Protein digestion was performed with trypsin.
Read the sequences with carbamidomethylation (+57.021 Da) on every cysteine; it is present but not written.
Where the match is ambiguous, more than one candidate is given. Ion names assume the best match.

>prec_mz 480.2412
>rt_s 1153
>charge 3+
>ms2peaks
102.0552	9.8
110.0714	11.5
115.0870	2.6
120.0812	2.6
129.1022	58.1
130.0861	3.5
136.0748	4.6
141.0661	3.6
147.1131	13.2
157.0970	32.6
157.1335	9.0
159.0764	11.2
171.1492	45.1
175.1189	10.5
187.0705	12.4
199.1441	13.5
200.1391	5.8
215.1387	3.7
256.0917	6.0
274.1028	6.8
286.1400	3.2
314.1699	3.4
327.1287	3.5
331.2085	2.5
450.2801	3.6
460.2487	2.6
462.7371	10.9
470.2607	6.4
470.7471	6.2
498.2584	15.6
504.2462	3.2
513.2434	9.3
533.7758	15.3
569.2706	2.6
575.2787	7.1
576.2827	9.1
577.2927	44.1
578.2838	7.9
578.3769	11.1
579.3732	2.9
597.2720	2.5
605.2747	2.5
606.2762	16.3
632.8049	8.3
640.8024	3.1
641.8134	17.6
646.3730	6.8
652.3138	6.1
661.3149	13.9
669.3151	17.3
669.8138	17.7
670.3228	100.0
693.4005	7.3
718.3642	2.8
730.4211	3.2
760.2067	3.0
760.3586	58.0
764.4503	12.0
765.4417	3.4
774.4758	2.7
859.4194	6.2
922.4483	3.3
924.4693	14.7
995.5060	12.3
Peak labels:
147.1131  y1 +K
450.2801  y3 +FR
578.3769  y4 +K
693.4005  y5 +D
764.4503  y6 +A
924.4693  y7 +C
462.7371  y7++
995.5060  y8 +A
498.2584  y8++
533.7758  y9++ +A
577.2927  y10++ +S
641.8134  y11++ +E
670.3228  y12++ +G
157.0970  b2 +VG
286.1400  b3 +E
130.0861  y1-NH3
632.8049  y11-H2O++
661.3149  y12-H2O++
129.1022  a2
141.0661  int SA-H2O
159.0764  int SA
187.0705  int GE
256.0917  int GES-H2O
274.1028  int GES
102.0552  E immonium
120.0812  F immonium
Putative peptide: VGESAACADKFRK [99%]
PTMs: only the fixed ones | Theoretical neutral mass: 1437.7034 Da | Intensity explained: 58% | Bonds covered: 11 of 12 | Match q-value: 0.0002 | Neutral mass: 1437.702 Da | Residues the ladder does not order: F11-R12